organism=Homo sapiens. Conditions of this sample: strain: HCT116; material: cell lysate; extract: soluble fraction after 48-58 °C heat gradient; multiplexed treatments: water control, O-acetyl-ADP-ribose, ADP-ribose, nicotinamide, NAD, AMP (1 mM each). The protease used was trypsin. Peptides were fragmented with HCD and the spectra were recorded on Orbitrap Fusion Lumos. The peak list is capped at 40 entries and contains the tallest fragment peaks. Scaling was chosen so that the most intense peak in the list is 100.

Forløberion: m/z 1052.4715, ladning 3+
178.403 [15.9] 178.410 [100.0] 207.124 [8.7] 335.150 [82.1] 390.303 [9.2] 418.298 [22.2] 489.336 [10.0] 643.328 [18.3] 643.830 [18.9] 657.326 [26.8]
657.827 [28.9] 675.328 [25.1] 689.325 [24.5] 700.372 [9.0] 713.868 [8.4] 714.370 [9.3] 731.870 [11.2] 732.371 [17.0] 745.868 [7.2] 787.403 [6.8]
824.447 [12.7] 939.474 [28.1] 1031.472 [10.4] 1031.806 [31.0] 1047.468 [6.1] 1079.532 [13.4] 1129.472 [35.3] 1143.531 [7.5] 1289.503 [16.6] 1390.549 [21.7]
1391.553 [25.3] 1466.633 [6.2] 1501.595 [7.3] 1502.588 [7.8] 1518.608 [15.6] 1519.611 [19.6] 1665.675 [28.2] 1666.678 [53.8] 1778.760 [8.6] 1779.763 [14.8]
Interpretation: (tmtpro)-IAGYDDM(ox)GPHIFQTC(cam)PSANYFDC(cam)R
Match confidence: secure
Alternatives: none in contention
Modifications: a TMTpro tag on the N-terminus, oxidation on M7, carbamidomethylation on C15 and carbamidomethylation on C23
Molecular formula: C131[13C]7H200N34[15N]2O43S3
Precursor mass error: +0.6 ppm
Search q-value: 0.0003
Species: Homo sapiens
Precursor neutral mass: 3154.393 Da
Ions assigned: [(335.150, "y2"), (1129.472, "y9"), (1289.503, "y10"), (1390.549, "y11"), (1518.608, "y12"), (1665.675, "y13"), (1778.760, "y14"), (418.298, "b1"), (489.336, "b2"), (824.447, "b5"), (939.474, "b6"), (1143.531, "b8"), (689.325, "b10++"), (745.868, "b11++"), (1501.595, "y12-NH3"), (1079.532, "b8-CH4SO"), (390.303, "a1"), (1391.553, "y11 iso1"), (1502.588, "y12-NH3 iso1"), (1519.611, "y12 iso1"), (1666.678, "y13 iso1"), (1779.763, "y14 iso1")]